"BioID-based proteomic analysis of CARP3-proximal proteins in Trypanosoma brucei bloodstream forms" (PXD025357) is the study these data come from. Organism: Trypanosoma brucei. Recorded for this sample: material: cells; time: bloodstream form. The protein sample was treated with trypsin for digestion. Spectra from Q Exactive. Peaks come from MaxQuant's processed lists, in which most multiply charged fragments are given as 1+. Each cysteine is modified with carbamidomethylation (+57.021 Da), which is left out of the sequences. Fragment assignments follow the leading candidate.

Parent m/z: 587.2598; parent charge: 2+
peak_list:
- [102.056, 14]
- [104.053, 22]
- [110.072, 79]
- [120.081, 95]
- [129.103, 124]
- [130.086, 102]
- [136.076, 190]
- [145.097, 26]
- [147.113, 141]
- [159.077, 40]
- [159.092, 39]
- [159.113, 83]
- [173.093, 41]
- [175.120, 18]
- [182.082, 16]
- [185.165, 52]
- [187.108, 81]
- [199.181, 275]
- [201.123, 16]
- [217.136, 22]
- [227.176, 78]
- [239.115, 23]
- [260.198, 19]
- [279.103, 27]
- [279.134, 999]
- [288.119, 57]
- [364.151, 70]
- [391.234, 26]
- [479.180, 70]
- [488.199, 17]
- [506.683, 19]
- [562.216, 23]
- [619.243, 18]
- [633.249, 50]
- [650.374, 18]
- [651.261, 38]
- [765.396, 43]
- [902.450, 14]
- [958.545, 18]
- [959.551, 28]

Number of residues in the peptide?
Residues: 10.

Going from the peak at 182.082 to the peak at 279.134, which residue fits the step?
The distance between the peaks is 97.052, which fits the residue mass of proline (P), 97.053.

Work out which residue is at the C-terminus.
Y = tyrosine.

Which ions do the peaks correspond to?
y1+: 182.082
y2+: 279.134
b2+: 173.093
b3+: 288.119
b6+: 651.261
b5-H2O+: 562.216
b6-H2O+: 633.249
a2+: 145.097
int(YEA): 364.151
int(ADYE): 479.180
immonium E: 102.056
immonium M: 104.053
immonium Y: 136.076

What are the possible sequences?
- TADYEAMIPY (almost certain, 99%)

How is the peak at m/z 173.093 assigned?
Ion: b2+. m/z: 173.093. Corresponds to the first 2 residues (TA), charge 1+.

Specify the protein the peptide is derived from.
60S ribosomal protein L21E, putative (Tb11.0880, Q4FKD4), residues 150 to 159 (not unique: other genes encoding it, 1).

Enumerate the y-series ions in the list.
y1 and y2.

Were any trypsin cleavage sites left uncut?
No.